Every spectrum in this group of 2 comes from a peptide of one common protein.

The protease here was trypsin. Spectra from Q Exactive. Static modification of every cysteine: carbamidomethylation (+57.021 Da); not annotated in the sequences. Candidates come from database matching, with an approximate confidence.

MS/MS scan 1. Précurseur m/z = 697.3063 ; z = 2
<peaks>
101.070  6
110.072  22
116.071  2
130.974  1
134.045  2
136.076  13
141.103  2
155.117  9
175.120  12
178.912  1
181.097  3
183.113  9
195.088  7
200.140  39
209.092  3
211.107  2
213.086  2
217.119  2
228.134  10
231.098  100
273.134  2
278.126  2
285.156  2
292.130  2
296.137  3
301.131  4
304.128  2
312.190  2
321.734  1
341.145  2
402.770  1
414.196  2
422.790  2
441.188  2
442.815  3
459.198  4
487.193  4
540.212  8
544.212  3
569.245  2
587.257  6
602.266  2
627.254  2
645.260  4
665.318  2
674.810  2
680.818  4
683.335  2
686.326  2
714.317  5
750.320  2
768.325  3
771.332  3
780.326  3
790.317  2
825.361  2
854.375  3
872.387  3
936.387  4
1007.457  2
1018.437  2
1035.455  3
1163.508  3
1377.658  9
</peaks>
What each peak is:
134.045	y1 +D
231.098	y2 +P
228.134	b2 +NL
285.156	b3 +G
414.196	b4 +E
714.317	b6 +YH
771.332	b7 +G
872.387	b8 +T
1035.455	b9 +Y
1163.508	b10 +Q
213.086	y2-18
341.145	y3-18
211.107	b2-17
854.375	b8-18
1018.437	b9-17
200.140	a2
686.326	a6
1007.457	a9
195.088	internal HG
273.134	internal YH-28
278.126	internal HGT-18
292.130	internal YQ
296.137	internal HGT
301.131	internal YH
459.198	internal YHGT
487.193	internal GEYH
101.070	imm(Q)
110.072	imm(H)
136.076	imm(Y)
First choice: NLGEYHGTYQPD (0.99)

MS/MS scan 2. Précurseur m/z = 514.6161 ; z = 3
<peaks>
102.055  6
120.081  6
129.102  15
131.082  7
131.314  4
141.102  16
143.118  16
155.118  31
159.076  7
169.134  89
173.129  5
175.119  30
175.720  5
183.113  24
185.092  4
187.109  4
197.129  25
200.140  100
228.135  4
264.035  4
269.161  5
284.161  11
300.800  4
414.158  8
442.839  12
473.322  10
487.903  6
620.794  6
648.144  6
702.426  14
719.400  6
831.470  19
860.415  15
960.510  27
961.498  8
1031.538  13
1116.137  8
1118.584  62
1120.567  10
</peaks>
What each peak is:
175.119	y1 +R
473.322	y4 +GLK
702.426	y6 +TQ
831.470	y7 +E
960.510	y8 +E
1031.538	y9 +A
1118.584	y10 +S
228.135	b2 +NI
200.140	a2
131.082	internal SA-28
159.076	internal SA
169.134	internal PV-28
187.109	internal VS
197.129	internal PV
284.161	internal PVS
102.055	imm(E)
First choice: NIPVSAEETQGLKR (0.99)

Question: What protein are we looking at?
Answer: AbgT transporter (HMPREF9195_01806, A0AA87NP02, Treponema medium).

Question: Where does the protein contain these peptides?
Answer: NLGEYHGTYQPD (240-251), NIPVSAEETQGLKR (252-265).

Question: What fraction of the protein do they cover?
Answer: They cover 26 of 516 residues (5%).